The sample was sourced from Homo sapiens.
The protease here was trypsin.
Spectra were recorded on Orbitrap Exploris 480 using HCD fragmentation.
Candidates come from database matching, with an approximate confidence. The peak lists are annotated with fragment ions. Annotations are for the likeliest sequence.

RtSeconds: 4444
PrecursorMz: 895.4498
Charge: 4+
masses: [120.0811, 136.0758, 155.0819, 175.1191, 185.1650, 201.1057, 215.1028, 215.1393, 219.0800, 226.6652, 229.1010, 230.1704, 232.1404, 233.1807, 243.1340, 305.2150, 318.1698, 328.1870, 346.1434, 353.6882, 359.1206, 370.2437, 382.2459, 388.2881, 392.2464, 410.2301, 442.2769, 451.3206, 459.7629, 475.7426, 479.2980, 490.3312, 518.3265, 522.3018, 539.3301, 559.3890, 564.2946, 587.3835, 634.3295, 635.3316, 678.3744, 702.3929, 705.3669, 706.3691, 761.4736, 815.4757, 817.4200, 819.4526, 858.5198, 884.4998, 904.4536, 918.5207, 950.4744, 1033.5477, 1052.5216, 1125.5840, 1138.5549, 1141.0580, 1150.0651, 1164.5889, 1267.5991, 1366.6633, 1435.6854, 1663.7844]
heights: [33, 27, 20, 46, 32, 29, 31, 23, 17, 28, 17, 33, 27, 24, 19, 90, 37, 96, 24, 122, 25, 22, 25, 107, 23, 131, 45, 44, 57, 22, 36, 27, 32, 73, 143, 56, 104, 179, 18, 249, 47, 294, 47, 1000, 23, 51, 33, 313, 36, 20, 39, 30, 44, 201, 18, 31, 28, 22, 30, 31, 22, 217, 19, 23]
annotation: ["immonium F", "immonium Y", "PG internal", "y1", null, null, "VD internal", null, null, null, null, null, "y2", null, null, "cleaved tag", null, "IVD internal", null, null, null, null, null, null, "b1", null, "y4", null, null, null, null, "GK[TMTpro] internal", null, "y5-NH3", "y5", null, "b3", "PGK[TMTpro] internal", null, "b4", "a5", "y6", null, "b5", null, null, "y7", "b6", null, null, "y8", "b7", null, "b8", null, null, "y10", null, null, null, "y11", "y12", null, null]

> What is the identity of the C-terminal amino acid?
Arginine, symbol R.

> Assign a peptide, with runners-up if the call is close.
[TMTpro]-SGDAAIVDM[Oxidation]VPGK[TMTpro]PM[Oxidation]CVESFSDYPPLGR
Probability correct: 0.95

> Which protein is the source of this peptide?
Elongation factor 1-alpha 1 (EEF1A1, P68104), residues 396 to 423 (other genes whose proteins hold it: 1).

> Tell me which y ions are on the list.
y1, y2, y4, y5, y6, y7, y8, y10, y11 and y12.

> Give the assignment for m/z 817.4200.
mz=817.4200; ion=y7; description=the last 7 residues (DYPPLGR), charge 1+